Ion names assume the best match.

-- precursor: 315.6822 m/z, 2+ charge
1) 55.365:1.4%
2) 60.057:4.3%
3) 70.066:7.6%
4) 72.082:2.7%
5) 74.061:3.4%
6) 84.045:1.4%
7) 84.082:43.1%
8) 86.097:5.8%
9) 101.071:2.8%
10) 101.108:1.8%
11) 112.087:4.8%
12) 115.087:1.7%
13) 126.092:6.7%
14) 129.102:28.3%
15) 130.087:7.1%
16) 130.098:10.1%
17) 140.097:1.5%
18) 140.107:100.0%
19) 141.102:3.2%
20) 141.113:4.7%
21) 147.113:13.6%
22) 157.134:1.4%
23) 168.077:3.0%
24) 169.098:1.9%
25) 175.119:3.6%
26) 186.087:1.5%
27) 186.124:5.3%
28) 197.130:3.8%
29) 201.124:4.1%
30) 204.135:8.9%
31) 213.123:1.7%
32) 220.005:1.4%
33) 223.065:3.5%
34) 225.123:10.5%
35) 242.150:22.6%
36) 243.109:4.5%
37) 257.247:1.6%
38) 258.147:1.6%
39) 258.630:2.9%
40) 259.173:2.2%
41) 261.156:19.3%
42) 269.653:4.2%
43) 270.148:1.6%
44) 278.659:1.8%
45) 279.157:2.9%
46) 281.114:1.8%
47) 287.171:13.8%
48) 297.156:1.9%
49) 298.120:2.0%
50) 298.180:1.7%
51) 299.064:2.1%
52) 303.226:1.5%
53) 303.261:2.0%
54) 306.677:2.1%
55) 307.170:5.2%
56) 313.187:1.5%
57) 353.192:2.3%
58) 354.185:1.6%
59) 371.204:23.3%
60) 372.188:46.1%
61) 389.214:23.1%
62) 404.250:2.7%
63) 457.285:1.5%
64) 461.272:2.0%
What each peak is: 147.11 -> y_1, 204.14 -> y_2, 261.16 -> y_3, 389.21 -> y_5, 242.15 -> b_2, 129.10 -> y_1-H2O, 130.09 -> y_1-NH3, 186.12 -> y_2-H2O, 372.19 -> y_5-NH3, 225.12 -> b_2-NH3, 157.13 -> a_1, 306.68 -> prec-H2O^2, 307.17 -> prec-NH3^2, 186.09 -> internal GGA, 243.11 -> internal GGAG, 84.08 -> Imm-K-NH3, 101.11 -> Imm-K
Sequences that fit:
  K[Propionyl]GGAGGK: 0.85
Error: +0.3 ppm
Explained intensity: 48%
Cleavages seen: 4 of 6
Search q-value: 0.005
Source protein: Programmed cell death protein 4 (PDCD4, Q53EL6)
Taxon: Homo sapiens
Observed mass: 629.350 Da
Residues the ladder does not order: K1-G2, G3-A4

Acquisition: Material from Homo sapiens was analysed. Sample details: strain: U2OS; material: cells (histone gel bands from total extract). The proteins had been digested by trypsin. Mass spectrometer Q Exactive HF, fragmentation HCD.